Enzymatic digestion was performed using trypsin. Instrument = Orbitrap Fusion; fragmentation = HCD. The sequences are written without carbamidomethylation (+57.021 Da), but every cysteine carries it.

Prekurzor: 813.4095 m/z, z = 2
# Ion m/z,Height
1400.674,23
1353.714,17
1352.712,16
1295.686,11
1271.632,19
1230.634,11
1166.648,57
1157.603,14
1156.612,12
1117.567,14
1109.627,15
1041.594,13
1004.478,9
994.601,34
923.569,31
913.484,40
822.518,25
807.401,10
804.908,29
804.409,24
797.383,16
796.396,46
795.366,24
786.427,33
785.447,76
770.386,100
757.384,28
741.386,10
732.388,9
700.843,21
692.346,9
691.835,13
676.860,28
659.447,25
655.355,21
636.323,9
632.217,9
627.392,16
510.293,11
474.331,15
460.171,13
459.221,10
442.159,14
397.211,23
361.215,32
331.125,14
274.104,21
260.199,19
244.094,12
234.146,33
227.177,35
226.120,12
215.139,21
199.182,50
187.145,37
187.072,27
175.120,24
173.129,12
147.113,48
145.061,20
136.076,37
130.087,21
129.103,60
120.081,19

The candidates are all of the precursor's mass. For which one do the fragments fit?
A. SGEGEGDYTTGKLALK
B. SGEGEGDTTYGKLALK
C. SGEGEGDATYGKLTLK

Selected: C, SGEGEGDATYGKLTLK. Matches (b and y ions) = 14 for A, 14 for B and 18 for C.

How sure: firm
Ions assigned:
mz,ion
147.113,y(1)
260.199,y(2)
474.331,y(4)
659.447,y(6)
822.518,y(7)
923.569,y(8)
994.601,y(9)
1109.627,y(10)
1166.648,y(11)
1295.686,y(12)
1352.712,y(13)
676.860,y(13)^2+
741.386,y(14)^2+
145.061,b(2)
274.104,b(3)
331.125,b(4)
460.171,b(5)
632.217,b(7)
129.103,y(1)-H2O
130.087,y(1)-NH3
442.159,b(5)-H2O
804.409,prec-H2O^2+
244.094,internal GEG
136.076,immonium Y
804.908,prec-H2O^2+ 13C
1353.714,y(13) 13C